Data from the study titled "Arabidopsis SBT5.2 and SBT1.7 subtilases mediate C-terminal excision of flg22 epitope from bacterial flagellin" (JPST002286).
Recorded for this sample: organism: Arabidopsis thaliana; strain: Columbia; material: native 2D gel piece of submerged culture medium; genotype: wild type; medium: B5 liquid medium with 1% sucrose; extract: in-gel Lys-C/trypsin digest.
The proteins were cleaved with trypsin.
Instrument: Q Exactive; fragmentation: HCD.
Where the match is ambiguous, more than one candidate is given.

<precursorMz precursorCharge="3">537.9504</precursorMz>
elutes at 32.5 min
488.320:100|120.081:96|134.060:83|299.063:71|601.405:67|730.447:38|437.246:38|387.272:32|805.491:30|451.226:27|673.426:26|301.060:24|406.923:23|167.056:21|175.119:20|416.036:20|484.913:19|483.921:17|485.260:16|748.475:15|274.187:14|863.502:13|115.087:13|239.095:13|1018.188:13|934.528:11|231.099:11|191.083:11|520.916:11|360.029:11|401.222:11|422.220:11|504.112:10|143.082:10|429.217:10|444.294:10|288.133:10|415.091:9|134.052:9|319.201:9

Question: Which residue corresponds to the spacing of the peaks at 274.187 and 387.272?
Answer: The interval measures 113.085 and matches leucine or isoleucine (L/I), residue mass 113.084.

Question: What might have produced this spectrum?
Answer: AAFSATEEGFLTLVR
Confidence: high, 99%

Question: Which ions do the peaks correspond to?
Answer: 115.087 a2 | 120.081 immonium F | 143.082 b2 | 175.119 y1 | 231.099 int. TE | 274.187 y2 | 387.272 y3 | 488.320 y4 | 601.405 y5 | 748.475 y6 | 805.491 y7